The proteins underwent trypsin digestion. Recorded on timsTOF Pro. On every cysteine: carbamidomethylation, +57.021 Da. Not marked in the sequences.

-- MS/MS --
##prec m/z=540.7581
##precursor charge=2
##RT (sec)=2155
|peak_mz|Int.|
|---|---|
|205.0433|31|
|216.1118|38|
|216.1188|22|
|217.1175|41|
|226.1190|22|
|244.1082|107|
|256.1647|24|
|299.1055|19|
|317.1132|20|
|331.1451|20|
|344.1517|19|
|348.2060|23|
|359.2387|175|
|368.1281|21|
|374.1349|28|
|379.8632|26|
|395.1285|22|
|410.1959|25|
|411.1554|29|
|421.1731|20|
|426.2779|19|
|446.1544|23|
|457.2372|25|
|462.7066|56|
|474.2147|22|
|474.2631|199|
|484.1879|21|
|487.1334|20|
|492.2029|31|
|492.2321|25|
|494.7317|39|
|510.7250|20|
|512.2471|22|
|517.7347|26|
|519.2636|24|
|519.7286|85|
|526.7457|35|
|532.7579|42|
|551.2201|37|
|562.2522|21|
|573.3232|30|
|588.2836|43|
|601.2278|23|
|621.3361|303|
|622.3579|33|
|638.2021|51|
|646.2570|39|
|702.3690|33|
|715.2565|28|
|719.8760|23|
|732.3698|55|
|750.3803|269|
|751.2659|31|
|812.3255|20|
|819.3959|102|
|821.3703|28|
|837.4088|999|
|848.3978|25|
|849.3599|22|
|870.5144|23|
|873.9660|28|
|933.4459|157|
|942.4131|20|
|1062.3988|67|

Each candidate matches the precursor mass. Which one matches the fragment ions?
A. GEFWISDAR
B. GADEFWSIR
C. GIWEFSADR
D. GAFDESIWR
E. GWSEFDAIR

It's E: GWSEFDAIR. Ion types: b and y; matched: 1 for A, 2 for B, 1 for C, 1 for D and 8 for E.

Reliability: very strong
Explained peaks:
* 216.1118 = a2
* 244.1082 = b2
* 331.1451 = b3
* 359.2387 = y3
* 410.1959 = y7-H2O^2
* 457.2372 = y4-NH3
* 474.2631 = y4
* 512.2471 = y8^2
* 621.3361 = y5
* 732.3698 = y6-H2O
* 750.3803 = y6
* 819.3959 = y7-H2O
* 837.4088 = y7